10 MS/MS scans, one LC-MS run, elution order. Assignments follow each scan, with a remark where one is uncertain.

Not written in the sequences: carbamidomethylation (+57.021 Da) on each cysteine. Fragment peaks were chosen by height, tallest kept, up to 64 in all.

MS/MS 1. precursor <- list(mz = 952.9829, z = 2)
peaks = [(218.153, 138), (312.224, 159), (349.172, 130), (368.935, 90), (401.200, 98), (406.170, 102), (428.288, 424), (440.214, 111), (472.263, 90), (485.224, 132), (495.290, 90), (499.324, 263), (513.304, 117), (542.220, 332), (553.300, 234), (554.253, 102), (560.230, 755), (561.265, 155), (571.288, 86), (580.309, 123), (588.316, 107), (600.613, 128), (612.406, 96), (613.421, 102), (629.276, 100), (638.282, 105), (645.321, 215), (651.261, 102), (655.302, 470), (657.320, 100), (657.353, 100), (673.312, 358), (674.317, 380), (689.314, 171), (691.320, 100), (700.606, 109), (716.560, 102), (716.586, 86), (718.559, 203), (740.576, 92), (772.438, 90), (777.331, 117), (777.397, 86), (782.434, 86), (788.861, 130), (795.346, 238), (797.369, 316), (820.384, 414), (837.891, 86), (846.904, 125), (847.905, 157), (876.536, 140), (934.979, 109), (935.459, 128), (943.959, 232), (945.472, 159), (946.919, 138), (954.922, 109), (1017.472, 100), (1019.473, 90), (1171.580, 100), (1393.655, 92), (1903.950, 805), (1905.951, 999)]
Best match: LVVSNGSCTTNCLAPIAK, 99%
Labelled peaks: 218.153 = y2 | 428.288 = y4 | 499.324 = y5 | 612.406 = y6 | 772.438 = y7 | 797.369 = y15²⁺ | 846.904 = y16²⁺ | 312.224 = b3 | 513.304 = b5 | 657.353 = b7 | 1019.473 = b10 | 788.861 = y15-NH3²⁺ | 837.891 = y16-H2O²⁺ | 495.290 = b5-H2O | 553.300 = b6-NH3 | 943.959 = parent-H2O²⁺

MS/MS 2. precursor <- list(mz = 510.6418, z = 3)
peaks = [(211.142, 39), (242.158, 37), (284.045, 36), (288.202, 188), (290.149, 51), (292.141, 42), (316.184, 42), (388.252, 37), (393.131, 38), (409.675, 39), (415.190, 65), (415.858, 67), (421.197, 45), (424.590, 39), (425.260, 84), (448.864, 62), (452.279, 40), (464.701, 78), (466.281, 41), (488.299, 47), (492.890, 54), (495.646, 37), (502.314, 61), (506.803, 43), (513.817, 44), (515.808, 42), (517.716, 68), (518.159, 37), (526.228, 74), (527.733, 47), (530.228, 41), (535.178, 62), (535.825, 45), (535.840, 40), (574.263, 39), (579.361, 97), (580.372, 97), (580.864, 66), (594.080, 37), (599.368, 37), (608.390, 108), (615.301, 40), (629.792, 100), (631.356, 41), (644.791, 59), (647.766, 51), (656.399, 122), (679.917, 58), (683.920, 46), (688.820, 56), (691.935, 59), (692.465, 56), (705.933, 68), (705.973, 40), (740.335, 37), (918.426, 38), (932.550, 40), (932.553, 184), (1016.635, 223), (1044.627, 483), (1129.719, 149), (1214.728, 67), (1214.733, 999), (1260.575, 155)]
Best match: ALGVHTRPVLLGPVT, 60%; or anything else, 40%
Labelled peaks: 316.184 = y3 | 599.368 = y6 | 466.281 = b9²⁺ | 1044.627 = b10 | 579.361 = b11²⁺ | 1214.733 = b12 | 656.399 = b13²⁺ | 705.933 = b14²⁺ | 513.817 = b10-H2O²⁺ | 1016.635 = a10

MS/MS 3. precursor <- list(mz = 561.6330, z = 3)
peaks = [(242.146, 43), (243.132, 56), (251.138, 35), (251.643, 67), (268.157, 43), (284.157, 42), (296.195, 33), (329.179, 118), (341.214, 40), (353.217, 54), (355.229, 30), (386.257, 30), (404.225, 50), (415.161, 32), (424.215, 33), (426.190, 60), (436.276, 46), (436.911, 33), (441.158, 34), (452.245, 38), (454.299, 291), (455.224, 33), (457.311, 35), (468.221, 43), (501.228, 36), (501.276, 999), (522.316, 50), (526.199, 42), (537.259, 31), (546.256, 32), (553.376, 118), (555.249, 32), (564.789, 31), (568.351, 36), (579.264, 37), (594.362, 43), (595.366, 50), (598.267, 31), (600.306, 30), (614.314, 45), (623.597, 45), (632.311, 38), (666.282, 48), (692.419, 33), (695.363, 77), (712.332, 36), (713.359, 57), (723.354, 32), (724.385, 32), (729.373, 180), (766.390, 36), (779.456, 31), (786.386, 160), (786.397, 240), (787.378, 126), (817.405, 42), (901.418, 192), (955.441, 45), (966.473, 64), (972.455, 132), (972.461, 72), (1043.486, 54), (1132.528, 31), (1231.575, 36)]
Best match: GAILVVSAADGPMPQTR, 99%
Labelled peaks: 404.225 = y3 | 501.276 = y4 | 251.138 = y4²⁺ | 632.311 = y5 | 729.373 = y6 | 786.397 = y7 | 901.418 = y8 | 972.455 = y9 | 1043.486 = y10 | 242.146 = b3 | 355.229 = b4 | 454.299 = b5 | 553.376 = b6 | 614.314 = y5-H2O | 712.332 = y6-NH3 | 955.441 = y9-NH3 | 329.179 = VSAA internal

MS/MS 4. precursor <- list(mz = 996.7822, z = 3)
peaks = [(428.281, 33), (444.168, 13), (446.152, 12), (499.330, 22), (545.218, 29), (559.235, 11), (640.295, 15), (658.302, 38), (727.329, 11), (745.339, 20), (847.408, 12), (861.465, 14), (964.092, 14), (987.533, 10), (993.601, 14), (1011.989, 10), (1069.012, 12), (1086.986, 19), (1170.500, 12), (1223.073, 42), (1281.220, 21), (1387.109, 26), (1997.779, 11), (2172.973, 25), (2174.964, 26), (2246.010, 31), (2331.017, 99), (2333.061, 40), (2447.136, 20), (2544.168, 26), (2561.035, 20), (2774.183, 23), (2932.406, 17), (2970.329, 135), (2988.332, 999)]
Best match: VNDDTLSADDLVVSNGSCTTNCLAPIAK, carrying a potassium ion in place of a proton (+37.956 Da) at an undetermined site, 40%; or anything else, 60%
Labelled peaks: 428.281 = y4 | 499.330 = y5 | 987.533 = y9 | 2172.973 = y20 | 1086.986 = y20²⁺ | 2331.017 = y22 | 444.168 = b4 | 545.218 = b5 | 658.302 = b6 | 745.339 = b7 | 2561.035 = b24 | 640.295 = b6-H2O | 727.329 = b7-H2O | 2988.332 = parent

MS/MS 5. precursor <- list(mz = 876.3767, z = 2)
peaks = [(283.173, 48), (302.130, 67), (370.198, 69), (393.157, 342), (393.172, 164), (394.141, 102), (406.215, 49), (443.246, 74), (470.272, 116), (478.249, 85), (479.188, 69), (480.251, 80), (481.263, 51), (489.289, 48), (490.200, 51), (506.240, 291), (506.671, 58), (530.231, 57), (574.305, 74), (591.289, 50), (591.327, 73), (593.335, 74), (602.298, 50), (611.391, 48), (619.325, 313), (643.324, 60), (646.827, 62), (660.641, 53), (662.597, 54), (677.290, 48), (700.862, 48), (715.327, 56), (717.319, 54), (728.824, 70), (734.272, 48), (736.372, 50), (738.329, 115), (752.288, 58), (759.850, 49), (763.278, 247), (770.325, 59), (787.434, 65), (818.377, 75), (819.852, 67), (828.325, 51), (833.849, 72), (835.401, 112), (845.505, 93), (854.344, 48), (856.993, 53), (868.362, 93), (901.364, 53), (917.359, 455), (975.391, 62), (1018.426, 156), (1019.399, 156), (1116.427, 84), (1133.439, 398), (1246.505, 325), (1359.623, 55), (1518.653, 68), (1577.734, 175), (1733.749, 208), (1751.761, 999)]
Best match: MFNLLDTPGHEDFSE, 90%
Labelled peaks: 763.278 = y6 | 917.359 = y8 | 1018.426 = y9 | 1133.439 = y10 | 1246.505 = y11 | 1359.623 = y12 | 393.157 = b3 | 506.240 = b4 | 619.325 = b5 | 835.401 = b7 | 728.824 = y13-NH3²⁺ | 602.298 = b5-NH3 | 717.319 = b6-NH3 | 818.377 = b7-NH3 | 677.290 = b12-NH3²⁺ | 478.249 = a4 | 591.327 = a5 | 1751.761 = parent | 443.246 = LLDT internal

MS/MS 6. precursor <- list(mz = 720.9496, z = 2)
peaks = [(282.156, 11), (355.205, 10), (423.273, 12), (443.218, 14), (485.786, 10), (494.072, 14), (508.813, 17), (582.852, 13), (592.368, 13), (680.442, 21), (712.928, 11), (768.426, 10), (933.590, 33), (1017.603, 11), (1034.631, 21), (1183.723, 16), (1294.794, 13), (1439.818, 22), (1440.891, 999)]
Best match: TRPVLLGPVTFLK, 90%
Labelled peaks: 1183.723 = y11 | 592.368 = y11²⁺ | 355.205 = b3 | 680.442 = b6 | 933.590 = b9 | 1034.631 = b10 | 1294.794 = b12 | 1017.603 = b10-NH3 | 508.813 = b10-H2O²⁺ | 582.852 = b11-NH3²⁺ | 1440.891 = parent

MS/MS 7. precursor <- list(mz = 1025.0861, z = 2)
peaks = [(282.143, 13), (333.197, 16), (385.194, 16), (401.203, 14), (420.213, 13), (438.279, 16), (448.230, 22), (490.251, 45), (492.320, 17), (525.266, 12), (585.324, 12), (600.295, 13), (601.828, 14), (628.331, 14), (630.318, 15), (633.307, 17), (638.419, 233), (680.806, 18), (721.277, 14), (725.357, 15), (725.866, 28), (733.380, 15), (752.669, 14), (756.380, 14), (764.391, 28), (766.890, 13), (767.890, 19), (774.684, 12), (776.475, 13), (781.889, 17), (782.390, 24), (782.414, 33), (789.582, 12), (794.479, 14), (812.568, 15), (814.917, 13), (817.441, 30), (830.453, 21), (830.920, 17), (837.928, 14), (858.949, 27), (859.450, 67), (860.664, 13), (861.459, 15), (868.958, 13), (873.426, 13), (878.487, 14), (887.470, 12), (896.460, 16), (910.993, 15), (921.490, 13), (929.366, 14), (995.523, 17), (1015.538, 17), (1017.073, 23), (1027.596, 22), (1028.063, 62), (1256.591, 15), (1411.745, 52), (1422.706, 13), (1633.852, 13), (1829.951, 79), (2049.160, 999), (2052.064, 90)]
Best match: TPTTQAGSVDLNLIPPALIK, 50%; or anything else, 50%
Labelled peaks: 638.419 = y6 | 401.203 = b4 | 600.295 = b6 | 1411.745 = b14 | 282.143 = b3-H2O | 2049.160 = parent

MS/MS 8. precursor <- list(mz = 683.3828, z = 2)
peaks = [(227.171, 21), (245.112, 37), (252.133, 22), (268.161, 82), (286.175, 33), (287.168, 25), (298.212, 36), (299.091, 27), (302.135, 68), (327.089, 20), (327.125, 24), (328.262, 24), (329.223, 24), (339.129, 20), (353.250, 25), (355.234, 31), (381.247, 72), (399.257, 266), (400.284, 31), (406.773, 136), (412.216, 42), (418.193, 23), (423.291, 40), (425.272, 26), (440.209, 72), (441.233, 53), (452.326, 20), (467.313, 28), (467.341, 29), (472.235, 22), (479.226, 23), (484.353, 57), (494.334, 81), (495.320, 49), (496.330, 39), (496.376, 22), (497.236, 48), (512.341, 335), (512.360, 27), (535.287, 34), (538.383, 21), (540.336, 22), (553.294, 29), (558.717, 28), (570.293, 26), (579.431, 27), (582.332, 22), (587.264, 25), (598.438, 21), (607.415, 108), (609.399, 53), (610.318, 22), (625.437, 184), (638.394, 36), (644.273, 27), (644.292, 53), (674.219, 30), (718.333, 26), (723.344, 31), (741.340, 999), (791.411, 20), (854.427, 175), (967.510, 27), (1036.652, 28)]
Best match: ATLLLLPGDGIGPE, 99%
Labelled peaks: 245.112 = y2 | 302.135 = y3 | 472.235 = y5 | 587.264 = y6 | 644.292 = y7 | 741.340 = y8 | 854.427 = y9 | 967.510 = y10 | 286.175 = b3 | 399.257 = b4 | 512.341 = b5 | 625.437 = b6 | 723.344 = y8-H2O | 268.161 = b3-H2O | 381.247 = b4-H2O | 494.334 = b5-H2O | 607.415 = b6-H2O | 440.209 = PGDGI internal | 497.236 = PGDGIG internal

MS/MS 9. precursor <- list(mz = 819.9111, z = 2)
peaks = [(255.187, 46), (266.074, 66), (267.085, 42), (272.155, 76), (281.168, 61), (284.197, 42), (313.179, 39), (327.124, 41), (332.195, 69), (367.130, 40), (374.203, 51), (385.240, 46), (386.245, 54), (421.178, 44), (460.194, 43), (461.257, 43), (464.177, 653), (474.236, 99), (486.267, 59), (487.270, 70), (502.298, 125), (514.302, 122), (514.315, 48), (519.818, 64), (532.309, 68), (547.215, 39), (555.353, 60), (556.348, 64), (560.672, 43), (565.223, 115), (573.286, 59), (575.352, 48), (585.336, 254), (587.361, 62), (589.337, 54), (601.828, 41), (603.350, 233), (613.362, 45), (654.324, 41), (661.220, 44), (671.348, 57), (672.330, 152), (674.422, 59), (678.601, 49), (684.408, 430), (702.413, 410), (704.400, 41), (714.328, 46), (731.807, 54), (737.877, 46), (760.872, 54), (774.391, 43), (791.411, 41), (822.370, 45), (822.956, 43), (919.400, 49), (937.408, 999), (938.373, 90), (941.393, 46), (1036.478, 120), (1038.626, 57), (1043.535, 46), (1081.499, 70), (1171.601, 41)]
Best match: TVALFAVPGAFTPTCS, 99%
Labelled peaks: 266.074 = y2 | 367.130 = y3 | 464.177 = y4 | 565.223 = y5 | 937.408 = y9 | 1036.478 = y10 | 272.155 = b3 | 385.240 = b4 | 532.309 = b5 | 603.350 = b6 | 702.413 = b7 | 547.215 = y5-H2O | 919.400 = y9-H2O | 514.302 = b5-H2O | 585.336 = b6-H2O | 684.408 = b7-H2O | 575.352 = a6 | 674.422 = a7 | 332.195 = ALF internal

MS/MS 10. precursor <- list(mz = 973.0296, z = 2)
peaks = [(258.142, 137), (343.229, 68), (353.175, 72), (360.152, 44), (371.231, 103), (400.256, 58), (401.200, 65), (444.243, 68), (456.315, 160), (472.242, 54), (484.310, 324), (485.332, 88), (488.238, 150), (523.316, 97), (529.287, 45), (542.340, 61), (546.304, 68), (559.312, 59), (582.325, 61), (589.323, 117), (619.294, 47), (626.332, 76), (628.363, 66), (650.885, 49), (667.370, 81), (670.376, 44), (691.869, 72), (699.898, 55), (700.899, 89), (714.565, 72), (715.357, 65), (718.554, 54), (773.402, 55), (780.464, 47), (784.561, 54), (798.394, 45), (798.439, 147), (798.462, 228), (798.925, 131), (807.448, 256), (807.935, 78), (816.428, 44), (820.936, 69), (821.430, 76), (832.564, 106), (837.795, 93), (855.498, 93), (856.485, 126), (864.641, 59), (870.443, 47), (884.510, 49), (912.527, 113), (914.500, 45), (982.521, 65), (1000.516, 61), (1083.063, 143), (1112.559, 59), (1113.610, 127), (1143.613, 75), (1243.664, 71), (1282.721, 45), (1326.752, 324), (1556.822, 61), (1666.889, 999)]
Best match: TGVILGSGIGGLSTIADTALE, 90%
Labelled peaks: 619.294 = y6 | 258.142 = b3 | 371.231 = b4 | 484.310 = b5 | 628.363 = b7 | 798.462 = b9 | 855.498 = b10 | 912.527 = b11 | 1326.752 = b15 | 1556.822 = y17-H2O | 523.316 = b6-H2O | 667.370 = b8-H2O | 780.464 = b9-H2O | 1666.889 = b19-H2O | 343.229 = a4 | 456.315 = a5 | 884.510 = a11 | 401.200 = TIAD internal

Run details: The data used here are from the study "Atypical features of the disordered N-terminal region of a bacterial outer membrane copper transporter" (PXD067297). In terms of species, the sample is from Caulobacter vibrioides NA1000. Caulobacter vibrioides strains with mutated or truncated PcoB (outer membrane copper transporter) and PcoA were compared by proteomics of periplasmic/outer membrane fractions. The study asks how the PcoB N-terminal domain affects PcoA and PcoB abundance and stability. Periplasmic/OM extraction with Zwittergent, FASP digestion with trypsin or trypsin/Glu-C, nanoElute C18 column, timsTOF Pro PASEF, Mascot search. Conditions of this sample: strain: NA1000; medium: PYE. Cleavage enzyme: trypsin. Measured on timsTOF Pro.